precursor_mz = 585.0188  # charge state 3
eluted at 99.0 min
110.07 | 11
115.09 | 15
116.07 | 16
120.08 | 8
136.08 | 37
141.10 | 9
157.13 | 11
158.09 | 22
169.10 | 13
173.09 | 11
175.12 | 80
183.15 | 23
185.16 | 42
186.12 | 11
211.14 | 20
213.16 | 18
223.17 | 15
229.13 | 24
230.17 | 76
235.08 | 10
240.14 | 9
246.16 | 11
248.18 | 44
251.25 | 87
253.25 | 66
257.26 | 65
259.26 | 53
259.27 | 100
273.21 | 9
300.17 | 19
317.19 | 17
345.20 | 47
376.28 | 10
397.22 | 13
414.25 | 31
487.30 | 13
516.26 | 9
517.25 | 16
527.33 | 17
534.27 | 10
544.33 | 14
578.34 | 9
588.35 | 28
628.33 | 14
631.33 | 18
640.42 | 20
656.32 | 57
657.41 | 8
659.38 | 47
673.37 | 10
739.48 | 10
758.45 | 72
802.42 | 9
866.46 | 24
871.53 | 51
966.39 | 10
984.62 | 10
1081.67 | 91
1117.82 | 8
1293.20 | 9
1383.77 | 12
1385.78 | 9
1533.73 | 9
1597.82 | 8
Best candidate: [TMT6plex]-NGDRPIIVATAVAAR (confidence 0.90)
Theoretical neutral mass: 1752.0209 Da; Mass error: +7.8 ppm; Backbone bonds with an ion: 11 of 14; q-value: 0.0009; Taxon: Mytilus galloprovincialis; Order not shown by the fragments: N1-D3, A11-V12
Identified fragments: 175.12 (y1 +R), 246.16 (y2 +A), 317.19 (y3 +A), 487.30 (y5 +AV), 588.35 (y6 +T), 659.38 (y7 +A), 758.45 (y8 +V), 871.53 (y9 +I), 984.62 (y10 +I), 1081.67 (y11 +P), 516.26 (b3 +[TMT6plex]-NGD), 158.09 (y1-NH3), 229.13 (y2-NH3), 300.17 (y3-NH3), 230.17 (intact tag)

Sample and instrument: The sample was prepared from Mytilus galloprovincialis. Hemolymph pools centrifuged into hemocytes and serum; urea/thiourea/CHAPS lysis, acetone precipitation, TCEP/IAA, trypsin digestion; TMT-10plex labelling (5 control, 5 infected), high-pH reversed-phase fractionation into 8 fractions; nanoLC-MS/MS on LTQ-Orbitrap Elite. Conditions of this sample: run type: fraction series; material: hemocytes; tmt mix: 5 control and 5 Vibrio splendidus infected pools; fraction: high pH fraction 4. Peptides were produced with trypsin as the protease. Spectra from LTQ Orbitrap Elite.